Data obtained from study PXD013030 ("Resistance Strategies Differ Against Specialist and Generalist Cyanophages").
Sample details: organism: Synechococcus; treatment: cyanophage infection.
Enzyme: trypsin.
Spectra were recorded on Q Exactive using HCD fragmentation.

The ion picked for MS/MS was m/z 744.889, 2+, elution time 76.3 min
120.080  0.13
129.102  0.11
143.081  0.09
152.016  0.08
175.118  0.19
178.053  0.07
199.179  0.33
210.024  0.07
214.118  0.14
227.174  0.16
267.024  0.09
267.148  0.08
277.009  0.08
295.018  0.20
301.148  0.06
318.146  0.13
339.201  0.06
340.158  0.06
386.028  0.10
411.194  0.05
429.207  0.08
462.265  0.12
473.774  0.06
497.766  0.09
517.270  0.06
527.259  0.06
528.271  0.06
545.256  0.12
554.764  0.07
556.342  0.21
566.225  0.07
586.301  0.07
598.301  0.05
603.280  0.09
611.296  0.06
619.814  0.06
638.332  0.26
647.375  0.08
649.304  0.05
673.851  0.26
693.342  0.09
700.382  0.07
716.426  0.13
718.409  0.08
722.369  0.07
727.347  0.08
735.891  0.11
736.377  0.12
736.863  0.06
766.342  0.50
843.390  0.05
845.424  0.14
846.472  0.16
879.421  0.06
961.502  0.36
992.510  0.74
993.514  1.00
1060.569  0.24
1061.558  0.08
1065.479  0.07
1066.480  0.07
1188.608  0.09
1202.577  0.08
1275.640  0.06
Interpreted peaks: 143.081 = b2; 175.118 = y1; 214.118 = b3; 301.148 = b4; 411.194 = b5-H2O; 429.207 = b5; 462.265 = y4; 528.271 = b6; 586.301 = y10-NH3++; 638.332 = y11++; 647.375 = y5; 673.851 = y12++; 718.409 = y6; 736.377 = parent-NH3++; 846.472 = y7; 961.502 = y8; 1060.569 = y9
Candidates:
#1 AAASQVDQAK(+57.02)SSLR - probable
PTMs: carbamidomethylation on K10; Elemental formula: C60H105N21O23; Theoretical neutral mass: 1487.7692 Da; Explained intensity: 28%; Cleavages seen: 10 of 13; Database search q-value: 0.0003; Order not shown by the fragments: S11-L13